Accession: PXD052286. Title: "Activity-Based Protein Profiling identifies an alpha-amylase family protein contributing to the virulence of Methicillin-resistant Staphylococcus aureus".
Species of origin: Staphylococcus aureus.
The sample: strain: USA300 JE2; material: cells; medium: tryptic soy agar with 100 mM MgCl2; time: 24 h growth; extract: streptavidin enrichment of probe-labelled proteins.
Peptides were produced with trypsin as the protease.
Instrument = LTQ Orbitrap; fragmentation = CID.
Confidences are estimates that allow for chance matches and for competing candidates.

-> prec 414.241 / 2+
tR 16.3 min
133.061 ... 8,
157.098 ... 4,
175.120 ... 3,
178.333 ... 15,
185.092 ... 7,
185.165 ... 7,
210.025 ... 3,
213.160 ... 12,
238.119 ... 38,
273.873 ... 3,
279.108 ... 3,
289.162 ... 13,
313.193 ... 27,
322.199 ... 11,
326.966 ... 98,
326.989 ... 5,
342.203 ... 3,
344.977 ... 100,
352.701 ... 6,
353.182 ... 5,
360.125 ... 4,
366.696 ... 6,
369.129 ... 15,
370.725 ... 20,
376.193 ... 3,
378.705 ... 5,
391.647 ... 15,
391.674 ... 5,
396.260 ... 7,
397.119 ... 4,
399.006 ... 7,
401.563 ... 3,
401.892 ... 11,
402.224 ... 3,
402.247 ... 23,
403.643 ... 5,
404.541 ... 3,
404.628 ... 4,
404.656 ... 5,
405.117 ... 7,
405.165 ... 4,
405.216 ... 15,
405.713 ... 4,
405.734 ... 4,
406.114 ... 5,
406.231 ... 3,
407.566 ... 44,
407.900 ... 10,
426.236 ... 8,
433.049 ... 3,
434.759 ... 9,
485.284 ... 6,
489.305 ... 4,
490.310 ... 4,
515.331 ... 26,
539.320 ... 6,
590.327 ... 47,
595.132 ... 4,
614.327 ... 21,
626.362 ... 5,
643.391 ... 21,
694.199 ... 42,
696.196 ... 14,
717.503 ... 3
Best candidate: SPQLLNR (0.99)
Theoretical neutral mass: 826.4661 Da; Explained intensity: 17%; Backbone bonds with an ion: 6 of 6; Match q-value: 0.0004
Fragment matches:
133.061 ... 8 (?),
157.098 ... 4 (a2),
175.120 ... 3 (y1),
178.333 ... 15 (?),
185.092 ... 7 (b2),
185.165 ... 7 (?),
210.025 ... 3 (?),
213.160 ... 12 (?),
238.119 ... 38 (?),
273.873 ... 3 (?),
279.108 ... 3 (?),
289.162 ... 13 (y2),
313.193 ... 27 (?),
322.199 ... 11 (y5++),
326.966 ... 98 (?),
326.989 ... 5 (?),
342.203 ... 3 (?),
344.977 ... 100 (?),
352.701 ... 6 (?),
353.182 ... 5 (?),
360.125 ... 4 (?),
366.696 ... 6 (?),
369.129 ... 15 (?),
370.725 ... 20 (y6++),
376.193 ... 3 (?),
378.705 ... 5 (?),
391.647 ... 15 (?),
391.674 ... 5 (?),
396.260 ... 7 (?),
397.119 ... 4 (?),
399.006 ... 7 (?),
401.563 ... 3 (?),
401.892 ... 11 (?),
402.224 ... 3 (?),
402.247 ... 23 (y3),
403.643 ... 5 (?),
404.541 ... 3 (?),
404.628 ... 4 (?),
404.656 ... 5 (?),
405.117 ... 7 (?),
405.165 ... 4 (?),
405.216 ... 15 (?),
405.713 ... 4 (?),
405.734 ... 4 (?),
406.114 ... 5 (?),
406.231 ... 3 (?),
407.566 ... 44 (?),
407.900 ... 10 (?),
426.236 ... 8 (b4),
433.049 ... 3 (?),
434.759 ... 9 (?),
485.284 ... 6 (?),
489.305 ... 4 (?),
490.310 ... 4 (?),
515.331 ... 26 (y4),
539.320 ... 6 (b5),
590.327 ... 47 (?),
595.132 ... 4 (?),
614.327 ... 21 (?),
626.362 ... 5 (y5-NH3),
643.391 ... 21 (y5),
694.199 ... 42 (?),
696.196 ... 14 (?),
717.503 ... 3 (?)